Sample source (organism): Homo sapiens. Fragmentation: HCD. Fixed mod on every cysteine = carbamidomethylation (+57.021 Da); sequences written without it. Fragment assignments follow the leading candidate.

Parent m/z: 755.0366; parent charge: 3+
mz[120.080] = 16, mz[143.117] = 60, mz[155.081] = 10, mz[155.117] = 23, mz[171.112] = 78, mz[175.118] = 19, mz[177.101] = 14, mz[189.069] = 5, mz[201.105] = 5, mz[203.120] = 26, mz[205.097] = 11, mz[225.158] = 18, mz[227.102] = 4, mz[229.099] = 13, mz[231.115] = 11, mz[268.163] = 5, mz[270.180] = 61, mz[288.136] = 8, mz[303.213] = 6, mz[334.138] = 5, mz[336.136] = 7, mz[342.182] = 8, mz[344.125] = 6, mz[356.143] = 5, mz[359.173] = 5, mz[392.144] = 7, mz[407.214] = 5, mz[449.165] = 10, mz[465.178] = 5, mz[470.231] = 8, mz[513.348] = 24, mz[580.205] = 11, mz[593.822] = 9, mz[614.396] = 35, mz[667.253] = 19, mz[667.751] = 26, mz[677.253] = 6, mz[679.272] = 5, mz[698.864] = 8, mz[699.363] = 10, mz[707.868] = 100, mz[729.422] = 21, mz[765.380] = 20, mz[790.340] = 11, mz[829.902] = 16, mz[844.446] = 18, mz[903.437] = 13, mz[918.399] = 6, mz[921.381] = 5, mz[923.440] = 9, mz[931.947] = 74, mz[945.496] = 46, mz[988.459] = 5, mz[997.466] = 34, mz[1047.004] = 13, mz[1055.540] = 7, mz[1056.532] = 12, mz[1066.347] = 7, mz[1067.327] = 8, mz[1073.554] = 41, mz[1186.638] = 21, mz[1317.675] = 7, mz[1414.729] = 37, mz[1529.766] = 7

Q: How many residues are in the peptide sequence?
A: Residue count: 20.

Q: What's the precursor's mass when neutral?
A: Neutral mass: 2262.088 Da; formula: (m/z − 1.00728) × 3.

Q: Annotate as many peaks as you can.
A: 175.118: y1, 303.213: y2, 513.348: y4, 614.396: y5, 729.422: y6, 844.446: y7, 945.496: y8, 1073.554: y9, 1186.638: y10, 593.822: y10 2+, 1317.675: y11, 1414.729: y12, 707.868: y12 2+, 1529.766: y13, 765.380: y13 2+, 829.902: y14 2+, 903.437: y15 2+, 931.947: y16 2+, 997.466: y17 2+, 1047.004: y18 2+, 171.112: b2, 270.180: b3, 1055.540: y9-H2O, 1056.532: y9-NH3, 698.864: y12-H2O 2+, 923.440: y16-NH3 2+, 988.459: y17-H2O 2+, 143.117: a2, 177.101: GF-CO internal, 189.069: MG internal, 201.105: PM-CO internal, 203.120: VM-CO internal, 205.097: GF internal, 229.099: PM internal, 231.115: VM internal, 288.136: VMG internal, 334.138: GFE internal, 336.136: MGF internal, 342.182: PML internal, 344.125: DPM internal, 392.144: FED internal, 449.165: GFED internal, 465.178: MGFE internal, 120.080: imm F, 699.363: y12-H2O 2+ 13C

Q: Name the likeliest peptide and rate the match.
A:
1) AVVMGFEDPMLQTDDTPIKR (99%)

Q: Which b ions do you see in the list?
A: b2 and b3.

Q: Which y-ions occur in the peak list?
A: y1, y2, y4, y5, y6, y7, y8, y9, y10, y11, y12, y13, y14, y15, y16, y17 and y18.

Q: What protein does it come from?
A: Ubiquitin carboxyl-terminal hydrolase MINDY-3 (MINDY3, Q9H8M7), residues 404 to 423.